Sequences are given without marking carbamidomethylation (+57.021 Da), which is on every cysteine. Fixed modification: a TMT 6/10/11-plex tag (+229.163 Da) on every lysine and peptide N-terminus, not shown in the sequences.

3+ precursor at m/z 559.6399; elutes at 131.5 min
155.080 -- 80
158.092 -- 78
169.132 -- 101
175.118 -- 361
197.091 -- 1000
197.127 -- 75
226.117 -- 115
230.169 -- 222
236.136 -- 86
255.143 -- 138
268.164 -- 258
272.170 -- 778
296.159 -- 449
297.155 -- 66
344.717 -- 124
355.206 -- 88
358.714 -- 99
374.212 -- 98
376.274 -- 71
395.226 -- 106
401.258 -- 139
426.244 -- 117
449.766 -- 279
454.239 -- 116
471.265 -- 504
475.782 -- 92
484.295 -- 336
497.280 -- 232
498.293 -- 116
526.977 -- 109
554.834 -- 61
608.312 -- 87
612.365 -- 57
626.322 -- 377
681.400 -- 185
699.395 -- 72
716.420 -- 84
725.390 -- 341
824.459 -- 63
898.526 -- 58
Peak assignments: [(158.09, "y1-NH3"), (175.12, "y1"), (226.12, "int(PGA)"), (230.17, "whole tag"), (236.14, "y5 2+"), (268.16, "int(LPG)"), (297.16, "int(PGAA)"), (358.71, "b5 2+"), (374.21, "y4"), (449.77, "b7-H3PO4 2+"), (454.24, "y5-NH3"), (471.27, "y5"), (498.29, "b8-H3PO4 2+"), (526.98, "precursor-H3PO4 3+"), (554.83, "b9-H3PO4 2+"), (612.37, "b4-NH3"), (681.40, "y7"), (699.40, "b5-NH3"), (716.42, "b5"), (898.53, "b7-H3PO4")]
Leading candidate: RVSGSIS(ph)PLPGAAR 99%
Modified residues: phosphorylation on S7; Elemental formula: C66[13C]4H123N21[15N]O23P; Calculated monoisotopic mass: 1675.8974 Da; Explained intensity: 39%; Bond coverage: 5 of 13; Species: Chlamydomonas reinhardtii; Observed mass: 1675.898 Da; Order not shown by the fragments: R1-S5, I6-S7, P8-L9, G11-A13

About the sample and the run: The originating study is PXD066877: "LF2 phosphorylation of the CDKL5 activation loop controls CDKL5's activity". The sample originates from Chlamydomonas reinhardtii. The digesting enzyme was trypsin. Fragmentation was carried out by HCD.